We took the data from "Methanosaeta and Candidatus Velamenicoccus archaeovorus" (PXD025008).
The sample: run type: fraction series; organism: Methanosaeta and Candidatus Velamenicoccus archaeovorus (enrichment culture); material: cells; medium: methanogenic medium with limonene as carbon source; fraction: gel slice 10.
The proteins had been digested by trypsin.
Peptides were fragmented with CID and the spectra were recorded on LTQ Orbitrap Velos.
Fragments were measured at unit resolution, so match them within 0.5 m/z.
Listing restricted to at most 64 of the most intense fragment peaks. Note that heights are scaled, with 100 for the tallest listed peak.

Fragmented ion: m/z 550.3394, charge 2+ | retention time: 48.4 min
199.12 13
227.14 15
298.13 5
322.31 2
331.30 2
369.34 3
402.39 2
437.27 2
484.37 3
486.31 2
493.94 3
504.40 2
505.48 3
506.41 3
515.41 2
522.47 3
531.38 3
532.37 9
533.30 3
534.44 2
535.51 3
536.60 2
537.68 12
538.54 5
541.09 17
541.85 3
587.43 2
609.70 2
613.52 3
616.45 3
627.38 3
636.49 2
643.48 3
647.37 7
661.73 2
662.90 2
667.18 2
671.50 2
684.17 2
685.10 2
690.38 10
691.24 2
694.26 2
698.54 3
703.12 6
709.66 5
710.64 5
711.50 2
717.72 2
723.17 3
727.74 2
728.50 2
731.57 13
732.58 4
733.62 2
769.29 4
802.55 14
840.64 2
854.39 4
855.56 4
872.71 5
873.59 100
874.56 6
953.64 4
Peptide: LIAADTLAAIK
Estimated probability: 0.99
Alternative assignments: nothing close
Mods: none
Backbone bonds with an ion: 8 of 10
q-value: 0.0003
Observed mass: 1098.664 Da
Marked peaks:
a2 199.12
b2 227.14
b3 298.13
y3 331.30
b4 369.34
y4 402.39
b5 484.37
precursor-H2O²⁺ 541.09
y6 616.45
b7 698.54
y7 731.57
y7 13C 732.58
y8 802.55
b9 840.64
y9 873.59
y9 13C 874.56
b10 953.64